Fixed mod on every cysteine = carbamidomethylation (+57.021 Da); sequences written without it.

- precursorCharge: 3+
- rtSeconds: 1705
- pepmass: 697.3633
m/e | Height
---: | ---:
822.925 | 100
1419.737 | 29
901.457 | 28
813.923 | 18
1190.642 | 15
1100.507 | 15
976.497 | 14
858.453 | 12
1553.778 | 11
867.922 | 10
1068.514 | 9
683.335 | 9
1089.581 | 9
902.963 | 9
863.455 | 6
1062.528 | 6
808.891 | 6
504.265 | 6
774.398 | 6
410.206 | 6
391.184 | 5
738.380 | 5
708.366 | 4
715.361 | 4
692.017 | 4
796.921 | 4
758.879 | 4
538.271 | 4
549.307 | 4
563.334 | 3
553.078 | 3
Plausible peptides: {"SSISAPQTQTINTEKLEDK": "confident, 99%"}
Mods: none
Calculated mass: 2089.0539 Da
Mass error: +6.8 ppm
Explained intensity: 58%
Backbone bonds with an ion: 9 of 18
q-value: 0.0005
Precursor neutral mass: 2089.068 Da
Fragment ions: 391.184 y3; 504.265 y4; 774.398 y13 2+; 813.923 y14-H2O 2+; 822.925 y14 2+; 858.453 y15 2+; 976.497 y8; 1089.581 y9; 1190.642 y10; 1419.737 y12

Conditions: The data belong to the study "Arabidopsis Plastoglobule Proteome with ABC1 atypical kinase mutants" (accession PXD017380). The origin of the sample is Arabidopsis thaliana. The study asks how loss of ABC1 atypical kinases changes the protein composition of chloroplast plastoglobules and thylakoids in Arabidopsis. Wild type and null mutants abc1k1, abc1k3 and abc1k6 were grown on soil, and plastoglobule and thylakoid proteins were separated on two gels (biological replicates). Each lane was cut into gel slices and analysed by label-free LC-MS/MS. Recorded for this sample: strain: Col-0; time: 2.5 weeks growth; medium: soil, 16 hour photoperiod. Peptides were generated by digestion with trypsin. These spectra were measured on Q Exactive.